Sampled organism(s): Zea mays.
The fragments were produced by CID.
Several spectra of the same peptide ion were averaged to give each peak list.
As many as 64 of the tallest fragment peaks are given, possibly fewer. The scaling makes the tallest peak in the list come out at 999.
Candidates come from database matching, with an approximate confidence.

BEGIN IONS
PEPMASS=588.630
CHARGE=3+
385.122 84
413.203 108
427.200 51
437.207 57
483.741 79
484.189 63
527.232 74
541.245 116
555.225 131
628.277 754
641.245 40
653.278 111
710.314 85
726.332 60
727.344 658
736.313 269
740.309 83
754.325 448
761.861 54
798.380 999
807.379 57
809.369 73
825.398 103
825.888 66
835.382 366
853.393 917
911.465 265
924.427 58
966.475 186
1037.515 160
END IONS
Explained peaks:
y4	541.245
y5 +S	628.277
y6 +V	727.344
y7 +A	798.380
y8 +I	911.465
y15^2+	825.888
b4	437.207
b6 +TD	653.278
b7 +T	754.325
b8 +V	853.393
b8^2+	427.200
b9 +I	966.475
b9^2+	483.741
b10 +A	1037.515
b15^2+	809.369
y6-NH3	710.314
b7-H2O	736.313
b8-H2O	835.382
a7	726.332
a8	825.398
int. SC(+57.02)H	385.122
int. VSC(+57.02)H	484.189
Peptide: LEGHTDTVIAVSC(+57.02)HPK
How sure: confident, 99%
Modified residues: carbamidomethylation on C13; Monoisotopic mass: 1762.8672 Da; Explained intensity: 91%; Bonds covered: 10 of 15